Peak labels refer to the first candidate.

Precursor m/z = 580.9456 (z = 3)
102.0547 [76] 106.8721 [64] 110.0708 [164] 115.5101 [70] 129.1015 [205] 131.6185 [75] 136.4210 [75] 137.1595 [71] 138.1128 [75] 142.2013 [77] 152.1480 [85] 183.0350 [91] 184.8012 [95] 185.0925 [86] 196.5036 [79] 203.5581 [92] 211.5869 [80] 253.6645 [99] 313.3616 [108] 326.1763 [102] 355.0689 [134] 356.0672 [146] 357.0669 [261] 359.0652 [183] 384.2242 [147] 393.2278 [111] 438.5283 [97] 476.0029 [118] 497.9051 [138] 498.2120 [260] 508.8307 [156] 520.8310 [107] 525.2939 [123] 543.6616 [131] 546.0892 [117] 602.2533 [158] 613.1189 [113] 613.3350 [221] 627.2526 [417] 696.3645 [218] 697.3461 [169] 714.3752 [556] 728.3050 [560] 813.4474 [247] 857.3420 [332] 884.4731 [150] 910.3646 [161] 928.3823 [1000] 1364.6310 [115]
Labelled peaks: 498.2120 is y3 +C(+57.02)RY, 627.2526 is y4 +E, 728.3050 is y5 +T, 857.3420 is y6 +E, 928.3823 is y7 +A, 613.3350 is b6, 714.3752 is b7 +T, 813.4474 is b8 +V, 884.4731 is b9 +A, 910.3646 is y7-H2O, 696.3645 is b7-H2O, 697.3461 is b7-NH3, 102.0547 is imm. E
Suggested sequence: KAGLENTVAETEC(+57.02)RY
Conf.: 99%
Mods: carbamidomethylation on C13
Monoisotopic mass: 1739.8148 Da
Matched intensity: 51%
Taxon: Homo sapiens
Observed mass: 1739.815 Da
Termini: one end was not made by the enzyme
Order not shown by the fragments: K1-N6, C13-Y15

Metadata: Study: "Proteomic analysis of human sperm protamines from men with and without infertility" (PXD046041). Sample: Homo sapiens. Experimental condition: material: sperm; extract: acid-extracted protamines, gel bands of protamine 1 and 2. Cleavage enzyme: chymotrypsin. Data acquired on Orbitrap Fusion Lumos.